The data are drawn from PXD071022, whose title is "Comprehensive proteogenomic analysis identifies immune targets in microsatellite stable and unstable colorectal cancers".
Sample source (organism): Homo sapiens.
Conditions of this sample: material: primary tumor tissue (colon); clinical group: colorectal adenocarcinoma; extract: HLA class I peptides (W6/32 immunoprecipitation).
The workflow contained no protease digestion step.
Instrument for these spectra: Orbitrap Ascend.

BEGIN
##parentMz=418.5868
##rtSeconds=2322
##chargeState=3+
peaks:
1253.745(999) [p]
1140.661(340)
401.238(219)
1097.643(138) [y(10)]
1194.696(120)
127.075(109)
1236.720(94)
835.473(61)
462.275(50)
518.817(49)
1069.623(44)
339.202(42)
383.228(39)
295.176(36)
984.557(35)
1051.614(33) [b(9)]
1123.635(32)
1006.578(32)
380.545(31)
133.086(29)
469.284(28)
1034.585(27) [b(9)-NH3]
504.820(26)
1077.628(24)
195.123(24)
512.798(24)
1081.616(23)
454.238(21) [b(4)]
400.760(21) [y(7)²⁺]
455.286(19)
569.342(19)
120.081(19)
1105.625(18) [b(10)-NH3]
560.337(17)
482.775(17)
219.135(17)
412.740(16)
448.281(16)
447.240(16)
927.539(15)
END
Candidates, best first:
- RPAETARLRAL - 0.90
Modifications: none; Elemental formula: C53H96N20O15; Calculated monoisotopic mass: 1252.7364 Da; Intensity explained: 43%; Bonds covered: 3 of 10; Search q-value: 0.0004; Observed mass: 1252.739 Da